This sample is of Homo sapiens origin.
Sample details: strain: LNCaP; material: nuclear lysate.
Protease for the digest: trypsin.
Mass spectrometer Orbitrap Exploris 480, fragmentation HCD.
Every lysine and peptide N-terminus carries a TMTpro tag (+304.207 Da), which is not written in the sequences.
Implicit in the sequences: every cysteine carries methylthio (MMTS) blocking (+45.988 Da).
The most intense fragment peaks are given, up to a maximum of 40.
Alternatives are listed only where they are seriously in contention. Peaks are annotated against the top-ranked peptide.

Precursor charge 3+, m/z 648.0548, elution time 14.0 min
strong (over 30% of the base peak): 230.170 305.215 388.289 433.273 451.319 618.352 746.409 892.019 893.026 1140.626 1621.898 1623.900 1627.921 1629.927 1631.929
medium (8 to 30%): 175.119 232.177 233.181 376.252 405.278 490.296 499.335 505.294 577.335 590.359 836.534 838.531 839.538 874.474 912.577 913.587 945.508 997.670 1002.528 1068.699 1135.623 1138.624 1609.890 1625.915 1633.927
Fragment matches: 451.319 y1+ +K, 997.670 y4+ +GGK, 499.335 y4++, 1068.699 y5+ +A, 433.273 b1+ +Q, 490.296 b2+ +G, 618.352 b3+ +Q, 746.409 b4+ +Q, 874.474 b5+ +Q, 945.508 b6+ +A, 1002.528 b7+ +G, 405.278 a1+, 590.359 a3+, 305.215 cleaved tag
Peptide call: QGQQQAGGKK
Match probability: 99%
Modified residues: only the fixed ones | Elemental formula: C65[13C]21H147N19[15N]6O24 | Calculated monoisotopic mass: 1941.1577 Da | Error: -7.8 ppm | Backbone bonds with an ion: 8 of 9 | From protein: Heterogeneous nuclear ribonucleoprotein U (HNRNPU, Q00839) | Precursor neutral mass: 1941.143 Da | Stretches of unproven order: G8-K9